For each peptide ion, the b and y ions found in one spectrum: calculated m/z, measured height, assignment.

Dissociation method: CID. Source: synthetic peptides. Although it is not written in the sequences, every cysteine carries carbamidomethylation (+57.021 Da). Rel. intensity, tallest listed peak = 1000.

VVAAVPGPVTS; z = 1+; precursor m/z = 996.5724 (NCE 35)
```text
341.218 | 20 (b(4))
403.219 | 50 (y(4))
440.287 | 40 (b(5))
460.240 | 10 (y(5))
537.340 | 10 (b(6))
557.293 | 1000 (y(6))
594.361 | 20 (b(7))
656.361 | 130 (y(7))
691.414 | 20 (b(8))
727.398 | 30 (y(8))
790.482 | 120 (b(9))
798.436 | 30 (y(9))
891.530 | 140 (b(10))
```

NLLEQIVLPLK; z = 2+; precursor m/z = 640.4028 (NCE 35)
```text
228.134 | 80 (b(2))
260.197 | 10 (y(2))
341.218 | 150 (b(3))
357.250 | 570 (y(3))
470.261 | 1000 (b(4))
526.839 | 30 (y(9)++)
569.402 | 170 (y(5))
583.381 | 30 (y(10)++)
598.320 | 50 (b(5))
682.486 | 90 (y(6))
711.404 | 140 (b(6))
810.545 | 760 (y(7))
923.556 | 390 (b(8))
939.587 | 300 (y(8))
1052.671 | 320 (y(9))
1133.693 | 110 (b(10))
```

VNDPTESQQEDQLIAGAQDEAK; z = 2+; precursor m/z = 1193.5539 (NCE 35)
```text
426.198 | 10 (b(4))
462.219 | 40 (y(4))
572.304 | 60 (y(11)++)
590.278 | 80 (y(5))
656.289 | 90 (b(6))
661.315 | 80 (y(6))
718.337 | 410 (y(7))
743.321 | 10 (b(7))
758.368 | 10 (y(14)++)
789.374 | 1000 (y(8))
822.397 | 10 (y(15)++)
865.913 | 10 (y(16)++)
871.379 | 50 (b(8))
902.458 | 390 (y(9))
930.435 | 30 (y(17)++)
980.958 | 60 (y(18)++)
999.438 | 80 (b(9))
1015.542 | 160 (y(10))
1029.485 | 540 (y(19)++)
1086.998 | 120 (y(20)++)
1128.480 | 130 (b(10))
1143.600 | 120 (y(11))
1243.507 | 90 (b(11))
1258.627 | 130 (y(12))
1371.566 | 80 (b(12))
1387.670 | 140 (y(13))
1484.650 | 180 (b(13))
1515.729 | 120 (y(14))
1597.734 | 310 (b(14))
1643.787 | 40 (y(15))
1668.771 | 210 (b(15))
1725.793 | 30 (b(16))
1730.819 | 160 (y(16))
1796.830 | 70 (b(17))
1859.862 | 20 (y(17))
1924.888 | 30 (b(18))
```

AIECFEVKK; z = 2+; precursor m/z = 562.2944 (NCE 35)
```text
185.128 | 130 (b(2))
275.208 | 80 (y(2))
314.171 | 40 (b(3))
374.276 | 130 (y(3))
405.713 | 40 (y(6)++)
470.234 | 630 (y(7)++)
474.202 | 30 (b(4))
503.319 | 80 (y(4))
526.776 | 260 (y(8)++)
621.270 | 30 (b(5))
650.387 | 190 (y(5))
750.313 | 130 (b(6))
810.418 | 500 (y(6))
849.381 | 170 (b(7))
939.460 | 1000 (y(7))
977.476 | 30 (b(8))
```

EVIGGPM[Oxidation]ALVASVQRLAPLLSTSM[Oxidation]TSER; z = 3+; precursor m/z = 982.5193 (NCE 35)
```text
342.202 | 20 (b(3))
391.194 | 20 (y(3))
399.224 | 20 (b(4))
456.245 | 20 (b(5))
457.698 | 10 (y(8)++)
492.241 | 30 (y(4))
514.240 | 10 (y(9)++)
553.298 | 10 (b(6))
570.782 | 20 (y(10)++)
619.308 | 300 (y(11)++)
639.277 | 50 (y(5))
654.827 | 30 (y(12)++)
700.333 | 20 (b(7))
711.369 | 20 (y(13)++)
726.309 | 190 (y(6))
762.914 | 70 (b(15)++)
771.371 | 50 (b(8))
789.419 | 90 (y(14)++)
819.456 | 80 (b(16)++)
827.356 | 110 (y(7))
853.449 | 90 (y(15)++)
854.974 | 110 (b(17)++)
884.455 | 60 (b(9))
902.983 | 100 (y(16)++)
903.501 | 80 (b(18)++)
914.388 | 380 (y(8))
946.499 | 260 (y(17)++)
960.043 | 110 (b(19)++)
1016.585 | 90 (b(20)++)
1027.472 | 150 (y(9))
1031.552 | 290 (y(19)++)
1054.560 | 20 (b(11))
1060.101 | 50 (b(21)++)
1088.094 | 330 (y(20)++)
1110.625 | 20 (b(22)++)
1123.612 | 120 (y(21)++)
1140.557 | 40 (y(10))
1141.592 | 30 (b(12))
1154.141 | 20 (b(23)++)
1197.130 | 20 (y(22)++)
1227.658 | 30 (b(24)++)
1237.609 | 1000 (y(11))
1240.661 | 60 (b(13))
1245.656 | 350 (y(23)++)
1274.167 | 350 (y(24)++)
1278.182 | 20 (b(25)++)
1302.678 | 890 (y(25)++)
1308.646 | 100 (y(12))
1321.698 | 20 (b(26)++)
1359.220 | 270 (y(26)++)
1368.719 | 20 (b(14))
1386.219 | 20 (b(27)++)
1421.730 | 20 (y(13))
1524.820 | 10 (b(15))
1708.941 | 60 (b(17))
```

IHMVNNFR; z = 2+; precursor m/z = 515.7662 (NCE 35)
```text
251.150 | 420 (b(2))
322.187 | 10 (y(2))
382.191 | 190 (b(3))
436.230 | 20 (y(3))
459.224 | 550 (y(7)++)
481.259 | 50 (b(4))
550.273 | 100 (y(4))
649.342 | 250 (y(5))
709.345 | 10 (b(6))
780.382 | 1000 (y(6))
856.413 | 10 (b(7))
```

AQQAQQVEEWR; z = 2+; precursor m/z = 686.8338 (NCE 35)
```text
200.103 | 70 (b(2))
328.162 | 220 (b(3))
359.680 | 20 (y(5)++)
361.198 | 580 (y(2))
399.199 | 200 (b(4))
423.709 | 20 (y(6)++)
487.738 | 20 (y(7)++)
490.241 | 650 (y(3))
523.257 | 30 (y(8)++)
527.257 | 200 (b(5))
587.286 | 640 (y(9)++)
619.283 | 1000 (y(4))
651.315 | 160 (y(10)++)
655.316 | 310 (b(6))
718.352 | 490 (y(5))
754.384 | 410 (b(7))
846.410 | 560 (y(6))
883.427 | 310 (b(8))
974.469 | 470 (y(7))
1012.469 | 350 (b(9))
1045.506 | 520 (y(8))
1173.565 | 440 (y(9))
1198.549 | 210 (b(10))
```

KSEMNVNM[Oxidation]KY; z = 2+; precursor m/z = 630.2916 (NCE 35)
```text
216.134 | 53 (b(2))
310.176 | 316 (y(2))
345.177 | 158 (b(3))
457.212 | 211 (y(3))
458.207 | 158 (y(7)++)
475.707 | 263 (b(8)++)
476.217 | 263 (b(4))
522.728 | 211 (y(8)++)
539.755 | 631 (b(9)++)
566.244 | 105 (y(9)++)
571.254 | 526 (y(4))
590.260 | 1000 (b(5))
670.323 | 211 (y(5))
689.329 | 684 (b(6))
784.366 | 316 (y(6))
803.372 | 421 (b(7))
915.406 | 368 (y(7))
950.407 | 1000 (b(8))
1044.449 | 211 (y(8))
1078.502 | 158 (b(9))
1131.481 | 895 (y(9))
```

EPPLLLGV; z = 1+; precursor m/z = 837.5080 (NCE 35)
```text
324.155 | 184 (b(3))
401.276 | 158 (y(4))
437.239 | 132 (b(4))
550.324 | 237 (b(5))
611.413 | 211 (y(6))
663.408 | 1000 (b(6))
720.429 | 316 (b(7))
```